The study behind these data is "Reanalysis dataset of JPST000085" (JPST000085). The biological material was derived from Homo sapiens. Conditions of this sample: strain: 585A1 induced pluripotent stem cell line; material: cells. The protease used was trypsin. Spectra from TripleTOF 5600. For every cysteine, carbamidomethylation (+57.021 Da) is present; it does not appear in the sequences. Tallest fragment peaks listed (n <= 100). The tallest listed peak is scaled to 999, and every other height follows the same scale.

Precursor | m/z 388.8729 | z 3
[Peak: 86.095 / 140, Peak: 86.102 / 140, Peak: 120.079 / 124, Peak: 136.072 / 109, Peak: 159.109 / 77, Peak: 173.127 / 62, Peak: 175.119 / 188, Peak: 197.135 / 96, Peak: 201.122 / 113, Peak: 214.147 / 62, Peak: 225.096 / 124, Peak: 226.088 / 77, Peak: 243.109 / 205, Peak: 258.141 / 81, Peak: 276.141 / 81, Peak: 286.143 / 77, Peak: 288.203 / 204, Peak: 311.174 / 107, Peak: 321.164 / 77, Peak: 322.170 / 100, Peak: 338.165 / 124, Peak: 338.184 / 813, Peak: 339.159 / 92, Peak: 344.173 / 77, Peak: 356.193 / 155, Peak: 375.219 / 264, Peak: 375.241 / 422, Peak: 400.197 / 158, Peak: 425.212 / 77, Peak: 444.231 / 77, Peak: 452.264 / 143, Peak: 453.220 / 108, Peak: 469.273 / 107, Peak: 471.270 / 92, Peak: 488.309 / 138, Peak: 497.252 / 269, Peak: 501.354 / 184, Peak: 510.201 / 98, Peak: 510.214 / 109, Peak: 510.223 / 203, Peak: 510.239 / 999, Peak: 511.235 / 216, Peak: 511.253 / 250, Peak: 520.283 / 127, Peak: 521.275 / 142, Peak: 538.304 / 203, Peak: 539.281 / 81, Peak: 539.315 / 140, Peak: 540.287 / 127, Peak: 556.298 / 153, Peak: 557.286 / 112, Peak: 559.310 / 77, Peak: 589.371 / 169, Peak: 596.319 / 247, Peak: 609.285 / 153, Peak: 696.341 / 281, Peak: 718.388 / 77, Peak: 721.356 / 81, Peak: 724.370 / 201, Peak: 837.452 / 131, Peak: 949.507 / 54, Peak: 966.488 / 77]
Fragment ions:
y1 +R 175.119
y2 +Y 338.184
y4 +GD 510.223
y6 +SV 696.341
b2 +QN 243.109
b3 +L 356.193
b4 +L 469.273
b5 +S 556.298
b2-H2O 225.096
b5-H2O 538.304
b5-NH3 539.281
imm. L/I 86.095
Top candidate: QNLLSVGDYR (prob. 99%)
Modifications: none
Molecular formula: C50H81N15O17
Theoretical neutral mass: 1163.5935 Da
Precursor mass error: +2.9 ppm
Share of listed intensity explained: 26%
Bond coverage: 7 of 9
Taxon: Homo sapiens
Measured neutral mass: 1163.597 Da
Order not fixed by the main ion series: Q1-N2, G7-D8